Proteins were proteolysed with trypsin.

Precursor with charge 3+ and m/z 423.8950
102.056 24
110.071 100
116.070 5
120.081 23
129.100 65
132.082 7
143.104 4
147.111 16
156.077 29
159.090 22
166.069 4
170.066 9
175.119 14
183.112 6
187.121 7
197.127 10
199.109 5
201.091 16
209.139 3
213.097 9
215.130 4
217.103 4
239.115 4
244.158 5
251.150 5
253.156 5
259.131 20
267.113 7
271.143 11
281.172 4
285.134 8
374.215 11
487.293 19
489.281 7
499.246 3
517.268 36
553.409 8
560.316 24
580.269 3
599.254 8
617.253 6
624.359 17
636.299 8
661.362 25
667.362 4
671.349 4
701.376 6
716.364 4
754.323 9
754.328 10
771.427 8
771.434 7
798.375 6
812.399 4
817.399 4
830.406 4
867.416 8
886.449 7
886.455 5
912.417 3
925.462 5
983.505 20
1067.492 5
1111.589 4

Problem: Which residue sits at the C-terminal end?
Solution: That is arginine (R).

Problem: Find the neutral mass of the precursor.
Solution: 1268.663 Da, which is the difference m/z − 1.00728 multiplied by 3.

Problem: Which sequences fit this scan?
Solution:
#1 GTKPDFHLAQR - very strong

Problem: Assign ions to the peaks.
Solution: {"immonium H": 110.071, "immonium F": 120.081, "y1": 175.119, "y3": 374.215, "y4": 487.293, "b5": 499.246, "y5": 624.359, "y6": 771.427, "y7": 886.455, "y8": 983.505, "y9": 1111.589}